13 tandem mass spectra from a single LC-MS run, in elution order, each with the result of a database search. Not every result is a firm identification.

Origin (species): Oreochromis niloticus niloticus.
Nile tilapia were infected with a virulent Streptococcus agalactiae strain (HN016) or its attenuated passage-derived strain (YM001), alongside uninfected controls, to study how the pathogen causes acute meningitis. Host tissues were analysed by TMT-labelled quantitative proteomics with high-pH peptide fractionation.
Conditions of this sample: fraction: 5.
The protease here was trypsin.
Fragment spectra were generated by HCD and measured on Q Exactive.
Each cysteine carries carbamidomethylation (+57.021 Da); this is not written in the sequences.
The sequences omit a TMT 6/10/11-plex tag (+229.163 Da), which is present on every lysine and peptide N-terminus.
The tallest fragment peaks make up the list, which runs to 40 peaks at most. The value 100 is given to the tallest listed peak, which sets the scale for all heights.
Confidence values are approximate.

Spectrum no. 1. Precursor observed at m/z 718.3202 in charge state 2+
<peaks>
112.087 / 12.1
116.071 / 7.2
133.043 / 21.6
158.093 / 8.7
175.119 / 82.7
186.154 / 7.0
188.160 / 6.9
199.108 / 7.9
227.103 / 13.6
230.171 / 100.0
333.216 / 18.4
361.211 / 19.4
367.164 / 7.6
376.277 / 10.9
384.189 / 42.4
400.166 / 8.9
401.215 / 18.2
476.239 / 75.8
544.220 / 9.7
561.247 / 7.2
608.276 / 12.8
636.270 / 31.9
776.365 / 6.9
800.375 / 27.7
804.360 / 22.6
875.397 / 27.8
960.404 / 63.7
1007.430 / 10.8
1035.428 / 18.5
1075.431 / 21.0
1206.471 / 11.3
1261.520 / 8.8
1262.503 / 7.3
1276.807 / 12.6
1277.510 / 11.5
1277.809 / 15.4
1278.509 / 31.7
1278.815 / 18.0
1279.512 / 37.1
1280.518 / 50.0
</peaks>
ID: MDCPAACPER
Posterior probability: 99%
Fragment matches:
mz,ion
112.087,immonium R-NH3
133.043,immonium C(cam)
158.093,y1-NH3
175.119,y1
199.108,int PE-CO
227.103,int PE
230.171,intact tag
333.216,a1
361.211,b1
384.189,y3-NH3
400.166,int CPAA
401.215,y3
476.239,b2
544.220,y4-NH3
561.247,y4
608.276,a3
636.270,b3
776.365,a5
800.375,y7
804.360,b5
875.397,b6
960.404,y8
1007.430,a7
1035.428,b7
1075.431,y9
1261.520,b9

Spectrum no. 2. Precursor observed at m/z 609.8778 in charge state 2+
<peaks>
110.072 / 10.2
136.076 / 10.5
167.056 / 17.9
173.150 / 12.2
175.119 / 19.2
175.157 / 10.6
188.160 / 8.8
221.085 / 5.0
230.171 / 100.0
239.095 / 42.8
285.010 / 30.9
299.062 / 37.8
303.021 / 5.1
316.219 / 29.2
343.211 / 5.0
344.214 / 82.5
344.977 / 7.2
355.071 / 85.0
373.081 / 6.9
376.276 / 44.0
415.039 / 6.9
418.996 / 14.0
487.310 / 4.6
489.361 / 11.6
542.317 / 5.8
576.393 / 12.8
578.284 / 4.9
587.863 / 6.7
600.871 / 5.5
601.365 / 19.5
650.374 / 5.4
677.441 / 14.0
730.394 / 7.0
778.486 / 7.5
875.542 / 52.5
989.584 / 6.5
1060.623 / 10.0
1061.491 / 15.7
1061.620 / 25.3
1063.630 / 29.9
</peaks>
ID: NPTTSIK
Posterior probability: 99%
Fragment matches:
mz,ion
230.171,intact tag
316.219,a1
344.214,b1
376.276,y1
489.361,y2
542.317,b3
576.393,y3
600.871,precursor-H2O++
601.365,precursor-NH3++
677.441,y4
730.394,b5
778.486,y5
875.542,y6

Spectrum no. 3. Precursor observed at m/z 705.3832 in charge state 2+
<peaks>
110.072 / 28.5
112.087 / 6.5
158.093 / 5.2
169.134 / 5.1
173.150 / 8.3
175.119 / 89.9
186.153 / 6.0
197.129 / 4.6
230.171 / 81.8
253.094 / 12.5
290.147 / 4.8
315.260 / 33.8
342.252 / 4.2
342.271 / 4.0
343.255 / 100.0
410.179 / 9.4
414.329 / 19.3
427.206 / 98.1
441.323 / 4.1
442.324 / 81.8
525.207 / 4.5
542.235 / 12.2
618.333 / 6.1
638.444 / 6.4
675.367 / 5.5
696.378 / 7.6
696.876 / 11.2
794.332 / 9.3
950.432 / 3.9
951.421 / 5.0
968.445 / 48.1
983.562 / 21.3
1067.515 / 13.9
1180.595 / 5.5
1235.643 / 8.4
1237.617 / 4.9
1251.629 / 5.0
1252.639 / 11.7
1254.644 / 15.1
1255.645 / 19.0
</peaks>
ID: LVPVTEDHDR
Posterior probability: 99%
Fragment matches:
mz,ion
110.072,immonium H
112.087,immonium R-NH3
158.093,y1-NH3
169.134,int VP-CO
175.119,y1
197.129,int VP
230.171,intact tag
253.094,int DH
290.147,y2
315.260,a1
343.255,b1
410.179,y3-NH3
414.329,a2
427.206,y3
442.324,b2
525.207,y4-NH3
542.235,y4
618.333,b9++
638.444,b4
696.378,precursor-H2O++
696.876,precursor-NH3++
950.432,y8-H2O
951.421,y8-NH3
968.445,y8
983.562,b7
1067.515,y9
1235.643,b9

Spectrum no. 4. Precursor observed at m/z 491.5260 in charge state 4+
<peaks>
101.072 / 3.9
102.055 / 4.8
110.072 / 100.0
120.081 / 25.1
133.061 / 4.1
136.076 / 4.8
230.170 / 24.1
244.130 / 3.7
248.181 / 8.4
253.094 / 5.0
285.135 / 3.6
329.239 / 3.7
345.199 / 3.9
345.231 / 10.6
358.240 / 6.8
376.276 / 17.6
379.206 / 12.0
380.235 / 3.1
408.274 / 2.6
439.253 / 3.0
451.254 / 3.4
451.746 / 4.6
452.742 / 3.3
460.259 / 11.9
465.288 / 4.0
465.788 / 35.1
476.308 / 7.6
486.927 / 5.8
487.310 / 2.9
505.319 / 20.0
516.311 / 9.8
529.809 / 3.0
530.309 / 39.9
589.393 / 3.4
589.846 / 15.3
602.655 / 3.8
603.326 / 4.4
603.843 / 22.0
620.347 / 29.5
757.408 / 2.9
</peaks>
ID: DKIDEFHDEK
Posterior probability: 99%
Fragment matches:
mz,ion
102.055,immonium E
110.072,immonium H
120.081,immonium F
230.170,intact tag
253.094,int HD
285.135,int FH
345.199,b1
376.276,y1
379.206,y4++
408.274,b3++
452.742,y5++
465.788,b4++
486.927,b8+++
487.310,y2-H2O
505.319,y2
530.309,b5++
603.326,y3-NH3
603.843,b6++
620.347,y3
757.408,y4

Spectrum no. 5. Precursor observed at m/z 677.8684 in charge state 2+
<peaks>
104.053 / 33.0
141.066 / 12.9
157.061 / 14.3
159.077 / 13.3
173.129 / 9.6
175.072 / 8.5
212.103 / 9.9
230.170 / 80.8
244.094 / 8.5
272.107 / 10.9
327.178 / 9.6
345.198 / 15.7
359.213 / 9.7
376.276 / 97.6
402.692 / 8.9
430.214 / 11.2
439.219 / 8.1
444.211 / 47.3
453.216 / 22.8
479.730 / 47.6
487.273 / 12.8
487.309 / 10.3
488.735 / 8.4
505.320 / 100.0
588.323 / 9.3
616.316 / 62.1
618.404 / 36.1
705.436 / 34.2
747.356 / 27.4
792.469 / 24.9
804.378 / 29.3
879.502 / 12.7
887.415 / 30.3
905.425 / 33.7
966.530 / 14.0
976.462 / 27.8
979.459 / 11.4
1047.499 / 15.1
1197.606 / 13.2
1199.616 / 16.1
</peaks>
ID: DLENYDK
Posterior probability: 50%
Not ruled out: something unlisted 50%
Fragment matches:
mz,ion
230.170,intact tag
345.198,b1
376.276,y1
979.459,b6

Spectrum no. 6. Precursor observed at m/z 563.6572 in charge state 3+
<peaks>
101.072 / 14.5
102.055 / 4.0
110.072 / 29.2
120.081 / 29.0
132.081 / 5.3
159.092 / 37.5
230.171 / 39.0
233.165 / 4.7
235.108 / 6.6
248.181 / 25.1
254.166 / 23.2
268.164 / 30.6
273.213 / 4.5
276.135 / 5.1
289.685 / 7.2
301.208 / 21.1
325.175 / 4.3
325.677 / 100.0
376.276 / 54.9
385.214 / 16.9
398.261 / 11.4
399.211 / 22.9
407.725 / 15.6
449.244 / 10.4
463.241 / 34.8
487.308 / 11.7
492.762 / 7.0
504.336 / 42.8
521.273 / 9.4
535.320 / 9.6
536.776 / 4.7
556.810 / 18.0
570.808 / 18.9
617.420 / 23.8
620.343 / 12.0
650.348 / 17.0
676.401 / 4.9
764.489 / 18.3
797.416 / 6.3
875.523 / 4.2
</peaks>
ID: APHDFQFIQK
Posterior probability: 99%
Fragment matches:
mz,ion
101.072,immonium Q
110.072,immonium H
120.081,immonium F
230.171,intact tag
268.164,b3++
273.213,a1
276.135,int FQ
301.208,b1
325.677,b4++
376.276,y1
398.261,b2
399.211,b5++
463.241,b6++
487.308,y2-NH3
504.336,y2
535.320,b3
536.776,b7++
617.420,y3
650.348,b4
764.489,y4
797.416,b5
875.523,y5-NH3

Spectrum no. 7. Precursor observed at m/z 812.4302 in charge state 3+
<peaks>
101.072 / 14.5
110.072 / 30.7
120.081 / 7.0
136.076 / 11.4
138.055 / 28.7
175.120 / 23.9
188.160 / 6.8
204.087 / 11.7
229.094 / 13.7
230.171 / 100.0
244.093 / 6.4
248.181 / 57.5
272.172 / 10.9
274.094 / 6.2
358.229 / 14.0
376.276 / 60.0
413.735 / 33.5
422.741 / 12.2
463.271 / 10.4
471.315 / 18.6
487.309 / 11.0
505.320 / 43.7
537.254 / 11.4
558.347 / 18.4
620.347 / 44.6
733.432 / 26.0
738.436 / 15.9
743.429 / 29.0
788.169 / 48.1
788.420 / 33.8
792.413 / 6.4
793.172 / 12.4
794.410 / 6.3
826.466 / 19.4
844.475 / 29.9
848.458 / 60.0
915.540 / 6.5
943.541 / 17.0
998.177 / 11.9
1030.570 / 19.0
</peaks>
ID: GALSGQTVSSENNIDIDEK
Posterior probability: 99%
Fragment matches:
mz,ion
101.072,immonium Q
229.094,int NN
230.171,intact tag
244.093,int EN
358.229,b2
376.276,y1
471.315,b3
487.309,y2-H2O
505.320,y2
558.347,b4
620.347,y3
733.432,y4
743.429,b6
826.466,b7-H2O
844.475,b7
848.458,y5
943.541,b8
1030.570,b9

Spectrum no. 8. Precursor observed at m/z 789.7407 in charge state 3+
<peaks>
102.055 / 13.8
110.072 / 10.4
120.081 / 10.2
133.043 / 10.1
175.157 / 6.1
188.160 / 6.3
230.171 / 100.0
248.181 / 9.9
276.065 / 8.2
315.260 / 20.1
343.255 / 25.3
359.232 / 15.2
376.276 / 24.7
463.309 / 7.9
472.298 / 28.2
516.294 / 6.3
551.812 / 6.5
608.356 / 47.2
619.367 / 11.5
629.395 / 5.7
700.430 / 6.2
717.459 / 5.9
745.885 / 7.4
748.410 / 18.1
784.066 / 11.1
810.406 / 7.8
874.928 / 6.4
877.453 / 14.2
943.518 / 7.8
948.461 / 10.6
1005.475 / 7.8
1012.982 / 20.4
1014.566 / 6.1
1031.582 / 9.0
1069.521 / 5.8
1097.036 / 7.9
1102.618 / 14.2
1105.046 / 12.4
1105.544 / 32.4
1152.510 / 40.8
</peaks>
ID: IEFEECDIAANEANRK
Posterior probability: 99%
Fragment matches:
mz,ion
102.055,immonium E
120.081,immonium F
133.043,immonium C(cam)
230.171,intact tag
276.065,int CD
315.260,a1
343.255,b1
359.232,y4++
376.276,y1
472.298,b2
516.294,y7++
551.812,y8++
608.356,y9++
619.367,b3
629.395,y3-NH3
700.430,y4-NH3
717.459,y4
745.885,y11++
748.410,b4
784.066,precursor-NH3+++
810.406,y12++
874.928,y13++
877.453,b5
943.518,y6-NH3
948.461,y14++
1012.982,y15++
1031.582,y7
1102.618,y8
1152.510,b7

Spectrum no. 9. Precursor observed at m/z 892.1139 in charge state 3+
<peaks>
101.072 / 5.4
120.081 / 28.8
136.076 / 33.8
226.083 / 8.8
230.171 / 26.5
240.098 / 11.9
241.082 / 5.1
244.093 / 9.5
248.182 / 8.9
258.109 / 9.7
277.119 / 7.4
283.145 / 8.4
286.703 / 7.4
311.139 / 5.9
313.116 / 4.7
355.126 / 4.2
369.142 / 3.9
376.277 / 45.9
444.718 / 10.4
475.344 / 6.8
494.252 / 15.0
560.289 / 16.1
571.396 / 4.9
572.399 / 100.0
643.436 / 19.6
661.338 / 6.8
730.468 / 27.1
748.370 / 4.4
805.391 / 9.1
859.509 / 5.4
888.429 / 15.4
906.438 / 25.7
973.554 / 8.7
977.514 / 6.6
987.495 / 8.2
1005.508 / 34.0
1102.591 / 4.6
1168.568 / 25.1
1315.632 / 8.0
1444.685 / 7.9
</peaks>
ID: GTGDTSGTVYFEQENESAPVK
Posterior probability: 99%
Fragment matches:
mz,ion
101.072,immonium Q
120.081,immonium F
136.076,immonium Y
226.083,int EN-H2O
230.171,intact tag
240.098,int EQ-H2O
244.093,int EN
258.109,int EQ
277.119,int FE
283.145,int YF-CO
286.703,y3++
311.139,int YF
376.277,y1
475.344,y2
560.289,b4
572.399,y3
643.436,y4
661.338,b5
730.468,y5
748.370,b6
805.391,b7
859.509,y6
888.429,b8-H2O
906.438,b8
973.554,y7
977.514,a9
987.495,b9-H2O
1005.508,b9
1102.591,y8
1168.568,b10
1315.632,b11
1444.685,b12

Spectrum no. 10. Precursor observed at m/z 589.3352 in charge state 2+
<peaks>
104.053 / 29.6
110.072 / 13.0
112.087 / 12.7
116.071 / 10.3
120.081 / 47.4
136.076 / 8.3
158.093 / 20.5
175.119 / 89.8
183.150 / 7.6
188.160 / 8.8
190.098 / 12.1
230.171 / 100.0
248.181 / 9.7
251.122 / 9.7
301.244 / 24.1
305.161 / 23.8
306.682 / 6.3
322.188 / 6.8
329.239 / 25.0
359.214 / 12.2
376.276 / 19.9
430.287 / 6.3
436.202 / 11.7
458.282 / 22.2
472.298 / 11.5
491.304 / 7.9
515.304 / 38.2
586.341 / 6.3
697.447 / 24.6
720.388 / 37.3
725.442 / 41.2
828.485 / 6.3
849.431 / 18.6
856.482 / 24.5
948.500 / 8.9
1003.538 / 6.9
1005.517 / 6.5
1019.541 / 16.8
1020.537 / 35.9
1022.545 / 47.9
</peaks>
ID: VEGPIMFR
Posterior probability: 99%
Fragment matches:
mz,ion
104.053,immonium M
112.087,immonium R-NH3
120.081,immonium F
158.093,y1-NH3
175.119,y1
230.171,intact tag
301.244,a1
305.161,y2-NH3
322.188,y2
329.239,b1
430.287,a2
436.202,y3-NH3
458.282,b2
515.304,b3
697.447,a5
720.388,y6
725.442,b5
828.485,a6
849.431,y7
856.482,b6

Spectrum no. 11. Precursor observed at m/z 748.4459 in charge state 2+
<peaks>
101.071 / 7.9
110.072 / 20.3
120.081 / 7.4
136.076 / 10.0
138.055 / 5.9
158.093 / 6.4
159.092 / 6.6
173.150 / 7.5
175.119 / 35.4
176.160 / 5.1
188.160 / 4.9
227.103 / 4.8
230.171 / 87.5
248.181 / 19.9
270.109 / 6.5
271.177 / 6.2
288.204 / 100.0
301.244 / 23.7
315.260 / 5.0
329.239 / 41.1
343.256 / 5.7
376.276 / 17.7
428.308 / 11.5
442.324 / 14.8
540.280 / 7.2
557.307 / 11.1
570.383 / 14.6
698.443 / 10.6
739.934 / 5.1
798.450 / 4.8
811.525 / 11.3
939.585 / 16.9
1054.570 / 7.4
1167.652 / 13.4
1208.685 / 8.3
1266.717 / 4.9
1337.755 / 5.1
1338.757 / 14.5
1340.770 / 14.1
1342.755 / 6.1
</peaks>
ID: VLQQLQPGDLR
Posterior probability: 99%
Fragment matches:
mz,ion
101.071,immonium Q
158.093,y1-NH3
175.119,y1
230.171,intact tag
270.109,int PGD
271.177,y2-NH3
288.204,y2
301.244,a1
329.239,b1
442.324,b2
540.280,y5-NH3
557.307,y5
570.383,b3
698.443,b4
739.934,precursor-NH3++
798.450,y7
811.525,b5
939.585,b6
1054.570,y9
1167.652,y10
1208.685,b9

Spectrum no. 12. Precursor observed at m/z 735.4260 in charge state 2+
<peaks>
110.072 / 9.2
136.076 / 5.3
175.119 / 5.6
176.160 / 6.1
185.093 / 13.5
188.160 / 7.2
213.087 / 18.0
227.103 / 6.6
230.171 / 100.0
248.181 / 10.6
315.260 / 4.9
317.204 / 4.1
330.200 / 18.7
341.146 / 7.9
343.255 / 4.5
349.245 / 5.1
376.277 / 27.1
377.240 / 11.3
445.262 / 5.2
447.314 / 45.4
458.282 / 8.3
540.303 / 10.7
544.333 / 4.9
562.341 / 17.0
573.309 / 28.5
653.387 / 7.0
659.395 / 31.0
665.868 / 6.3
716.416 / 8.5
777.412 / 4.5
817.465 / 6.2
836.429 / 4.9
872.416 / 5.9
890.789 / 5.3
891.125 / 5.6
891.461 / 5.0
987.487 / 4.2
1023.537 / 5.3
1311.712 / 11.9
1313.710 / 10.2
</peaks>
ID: FYLTGPDAK
Posterior probability: 99%
Fragment matches:
mz,ion
136.076,immonium Y
185.093,int PD-CO
213.087,int PD
230.171,intact tag
330.200,y4++
341.146,int GPDA
349.245,a1
376.277,y1
377.240,b1
447.314,y2
540.303,b2
544.333,y3-H2O
562.341,y3
653.387,b3
659.395,y4
716.416,y5
817.465,y6
1023.537,b7

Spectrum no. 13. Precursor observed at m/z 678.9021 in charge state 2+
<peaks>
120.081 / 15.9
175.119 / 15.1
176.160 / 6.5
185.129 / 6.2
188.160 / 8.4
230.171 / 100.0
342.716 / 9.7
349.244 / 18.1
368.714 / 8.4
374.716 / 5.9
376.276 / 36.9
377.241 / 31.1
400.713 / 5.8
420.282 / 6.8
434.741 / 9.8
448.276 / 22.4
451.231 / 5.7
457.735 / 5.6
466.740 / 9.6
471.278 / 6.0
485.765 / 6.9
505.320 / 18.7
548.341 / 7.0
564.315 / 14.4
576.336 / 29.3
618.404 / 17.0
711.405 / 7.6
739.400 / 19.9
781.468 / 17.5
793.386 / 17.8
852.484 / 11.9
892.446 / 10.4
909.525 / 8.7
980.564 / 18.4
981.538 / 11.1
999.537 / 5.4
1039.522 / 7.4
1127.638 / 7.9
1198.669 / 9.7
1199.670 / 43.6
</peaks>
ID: FAQYLEK
Posterior probability: 99%
Fragment matches:
mz,ion
120.081,immonium F
230.171,intact tag
349.244,a1
376.276,y1
377.241,b1
420.282,a2
448.276,b2
505.320,y2
548.341,a3
576.336,b3
618.404,y3
711.405,a4
739.400,b4
781.468,y4
852.484,b5
909.525,y5
980.564,y6